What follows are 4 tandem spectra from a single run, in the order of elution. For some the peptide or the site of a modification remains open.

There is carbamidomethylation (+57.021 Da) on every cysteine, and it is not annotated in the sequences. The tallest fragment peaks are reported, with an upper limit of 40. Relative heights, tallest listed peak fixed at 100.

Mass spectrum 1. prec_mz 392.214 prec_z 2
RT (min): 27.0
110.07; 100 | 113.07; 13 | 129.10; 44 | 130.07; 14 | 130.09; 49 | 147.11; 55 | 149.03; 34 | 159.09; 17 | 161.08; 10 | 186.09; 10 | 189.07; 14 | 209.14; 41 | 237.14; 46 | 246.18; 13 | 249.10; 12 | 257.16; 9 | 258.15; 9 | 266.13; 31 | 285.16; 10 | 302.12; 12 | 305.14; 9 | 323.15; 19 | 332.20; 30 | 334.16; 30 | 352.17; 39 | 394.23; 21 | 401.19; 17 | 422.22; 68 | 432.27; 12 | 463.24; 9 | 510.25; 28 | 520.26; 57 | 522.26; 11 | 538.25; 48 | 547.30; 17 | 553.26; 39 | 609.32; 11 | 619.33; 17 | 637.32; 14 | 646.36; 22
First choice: HVDWVK (0.99)
Measured neutral mass: 782.413 Da
Peak annotations: y1 +K at 147.11, y2 +V at 246.18, y3 +W at 432.27, y4 +D at 547.30, y5 +V at 646.36, b2 +HV at 237.14, b3 +D at 352.17, b4 +W at 538.25, b5 +V at 637.32, y1-H2O at 129.10, y1-NH3 at 130.09, b3-H2O at 334.16, a2 at 209.14, a4 at 510.25, a5 at 609.32, int(DW) at 302.12, int(VDW) at 401.19, imm. H at 110.07, imm. W at 159.09

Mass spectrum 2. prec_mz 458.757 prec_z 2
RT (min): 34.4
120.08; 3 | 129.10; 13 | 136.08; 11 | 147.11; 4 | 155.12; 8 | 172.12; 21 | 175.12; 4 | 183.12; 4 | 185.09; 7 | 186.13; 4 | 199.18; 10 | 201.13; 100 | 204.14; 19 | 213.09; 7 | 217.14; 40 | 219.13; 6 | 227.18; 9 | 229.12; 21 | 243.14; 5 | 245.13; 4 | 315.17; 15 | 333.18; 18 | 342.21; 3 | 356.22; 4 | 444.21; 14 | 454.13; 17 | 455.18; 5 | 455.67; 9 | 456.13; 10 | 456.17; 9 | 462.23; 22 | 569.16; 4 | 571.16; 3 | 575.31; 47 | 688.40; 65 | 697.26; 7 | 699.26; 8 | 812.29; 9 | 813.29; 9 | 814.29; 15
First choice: N[Deamidated]IILEEGK (0.99)
Measured neutral mass: 915.499 Da
Peak annotations: y1 +K at 147.11, y2 +G at 204.14, y3 +E at 333.18, y4 +E at 462.23, y5 +L at 575.31, y6 +I at 688.40, b2 +N[Deamidated]I at 229.12, b3 +I at 342.21, y1-H2O at 129.10, y2-H2O at 186.13, y3-H2O at 315.17, y4-H2O at 444.21, a2 at 201.13, int(II-CO) at 199.18, int(II) at 227.18, int(LE) at 243.14, int(ILE) at 356.22

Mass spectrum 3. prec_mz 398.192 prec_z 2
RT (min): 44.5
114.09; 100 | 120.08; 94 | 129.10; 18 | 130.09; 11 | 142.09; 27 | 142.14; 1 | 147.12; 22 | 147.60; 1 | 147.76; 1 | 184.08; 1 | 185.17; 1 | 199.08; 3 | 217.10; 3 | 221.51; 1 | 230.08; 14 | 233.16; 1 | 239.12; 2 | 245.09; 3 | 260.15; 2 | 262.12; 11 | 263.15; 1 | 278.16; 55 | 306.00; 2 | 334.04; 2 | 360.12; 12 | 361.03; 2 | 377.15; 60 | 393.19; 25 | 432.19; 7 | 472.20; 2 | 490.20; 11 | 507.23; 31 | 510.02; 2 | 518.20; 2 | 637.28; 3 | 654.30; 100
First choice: [Acetyl]-VFNDMK (0.99)
Measured neutral mass: 794.369 Da
Peak annotations: y1 +K at 147.12, y2 +M at 278.16, y3 +D at 393.19, y4 +N at 507.23, y5 +F at 654.30, b1 +[Acetyl]-V at 142.09, y1-H2O at 129.10, y1-NH3 at 130.09, y2-H2O at 260.15, y4-NH3 at 490.20, y5-NH3 at 637.28, a1 at 114.09, int(ND) at 230.08, int(FN) at 262.12, int(FND) at 377.15, imm. F at 120.08

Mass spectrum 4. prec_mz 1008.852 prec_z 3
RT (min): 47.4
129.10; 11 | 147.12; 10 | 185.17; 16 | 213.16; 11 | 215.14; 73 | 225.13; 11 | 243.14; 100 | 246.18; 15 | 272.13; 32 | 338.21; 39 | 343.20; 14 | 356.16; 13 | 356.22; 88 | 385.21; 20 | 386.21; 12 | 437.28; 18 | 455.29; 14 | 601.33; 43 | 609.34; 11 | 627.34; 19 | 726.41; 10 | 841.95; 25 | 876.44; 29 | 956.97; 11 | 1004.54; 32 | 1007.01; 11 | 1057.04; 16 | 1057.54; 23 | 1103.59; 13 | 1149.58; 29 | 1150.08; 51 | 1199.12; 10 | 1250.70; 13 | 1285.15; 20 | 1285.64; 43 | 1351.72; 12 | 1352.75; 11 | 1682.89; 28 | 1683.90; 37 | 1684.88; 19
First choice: KGGLVSIAGEPN[Deamidated]EEWFAPQWILDTIPR (0.20) / KGGLVSIAGEPNEEWFAPQ[Deamidated]WILDTIPR (0.15) / none of these (0.65)
Measured neutral mass: 3023.534 Da
Peak annotations, taking the likeliest candidate: y5 at 601.33, y17^2+ at 1057.04, y22^2+ at 1285.64, b4 at 356.22, b5 +V at 455.29, b4-H2O at 338.21, b5-H2O at 437.28, y17^2+ iso1 at 1057.54

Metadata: Derived from Homo sapiens. For digestion, trypsin was used. The fragments were produced by HCD.